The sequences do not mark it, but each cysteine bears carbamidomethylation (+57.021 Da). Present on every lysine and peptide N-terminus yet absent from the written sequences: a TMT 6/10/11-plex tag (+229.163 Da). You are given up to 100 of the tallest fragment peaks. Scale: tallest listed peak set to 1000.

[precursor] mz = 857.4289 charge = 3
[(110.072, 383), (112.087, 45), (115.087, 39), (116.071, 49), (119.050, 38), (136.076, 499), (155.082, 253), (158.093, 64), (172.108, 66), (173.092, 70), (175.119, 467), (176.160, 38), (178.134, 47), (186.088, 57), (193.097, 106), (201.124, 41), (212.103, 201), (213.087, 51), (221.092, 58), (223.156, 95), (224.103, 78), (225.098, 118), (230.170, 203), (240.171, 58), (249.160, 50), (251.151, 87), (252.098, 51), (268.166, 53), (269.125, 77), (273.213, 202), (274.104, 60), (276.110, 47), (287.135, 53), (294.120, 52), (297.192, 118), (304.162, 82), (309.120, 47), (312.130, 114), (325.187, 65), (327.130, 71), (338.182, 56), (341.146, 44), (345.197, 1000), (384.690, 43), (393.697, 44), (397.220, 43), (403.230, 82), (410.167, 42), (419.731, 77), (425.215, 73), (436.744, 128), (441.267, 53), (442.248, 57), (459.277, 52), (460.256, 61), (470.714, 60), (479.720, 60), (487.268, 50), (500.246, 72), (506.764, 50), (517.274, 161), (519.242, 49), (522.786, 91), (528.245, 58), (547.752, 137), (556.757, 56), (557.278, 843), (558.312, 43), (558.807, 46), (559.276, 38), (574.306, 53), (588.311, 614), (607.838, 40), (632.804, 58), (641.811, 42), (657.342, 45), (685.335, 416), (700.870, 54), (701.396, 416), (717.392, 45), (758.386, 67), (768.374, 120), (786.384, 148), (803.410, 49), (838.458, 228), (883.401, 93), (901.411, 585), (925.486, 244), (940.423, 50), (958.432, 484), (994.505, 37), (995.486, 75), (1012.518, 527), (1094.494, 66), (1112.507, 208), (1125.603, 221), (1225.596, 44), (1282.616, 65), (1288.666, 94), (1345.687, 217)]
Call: DPDQTDGPGLGYLSSHIANVER
Match probability: 0.99
Runners-up: none
Mods: only the fixed ones
Chemical formula: C107[13C]4H173N30[15N]O39
Share of listed intensity explained: 81%
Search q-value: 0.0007
Source protein: Gelsolin (Gsn, P13020)
Position in protein: 396-417
Species: Mus musculus
Neutral mass: 2569.265 Da
Order not shown by the fragments: P8-G9
Interpreted peaks: 110.072 = immonium H, 112.087 = immonium R-NH3, 136.076 = immonium Y, 155.082 = internal GP, 158.093 = y1-NH3, 175.119 = y1, 186.088 = internal AN, 193.097 = internal GY-CO, 201.124 = internal LS, 212.103 = internal GPG, 213.087 = internal PD, 221.092 = internal GY, 223.156 = internal HI-CO, 225.098 = internal SH, 230.170 = tag ion, 251.151 = internal HI, 268.166 = internal PGL, 274.104 = internal TDG, 287.135 = y2-NH3, 294.120 = internal SSH-H2O, 304.162 = y2, 312.130 = internal SSH, 325.187 = internal GPGL, 327.130 = internal DGPG, 338.182 = internal SHI, 341.146 = internal PDQ, 345.197 = b1, 403.230 = y3, 419.731 = y7(2+), 425.215 = internal LSSH, 442.248 = b2, 500.246 = y4-NH3, 506.764 = y9(2+), 517.274 = y4, 557.278 = b3, 588.311 = y5, 657.342 = a4, 685.335 = b4, 701.396 = y6, 758.386 = a5, 768.374 = b5-H2O, 786.384 = b5, 838.458 = y7, 883.401 = b6-H2O, 901.411 = b6, 925.486 = y8, 940.423 = b7-H2O, 958.432 = b7, 994.505 = y9-H2O, 995.486 = y9-NH3, 1012.518 = y9, 1094.494 = b9-H2O, 1112.507 = b9, 1125.603 = y10, 1225.596 = b10, 1282.616 = b11, 1288.666 = y11, 1345.687 = y12

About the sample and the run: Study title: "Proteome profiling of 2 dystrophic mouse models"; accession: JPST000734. The sample under study is from Mus musculus. Sample details: strain: C57BL/6 background; material: tibialis anterior muscle; health: mixed: healthy and Duchenne muscular dystrophy models; multiplexed genotypes: wild type, mdx, mdx52 (3 mice each); fraction: IEF fraction 25. Protease: trypsin. Acquisition details: instrument Q Exactive, fragmentation HCD.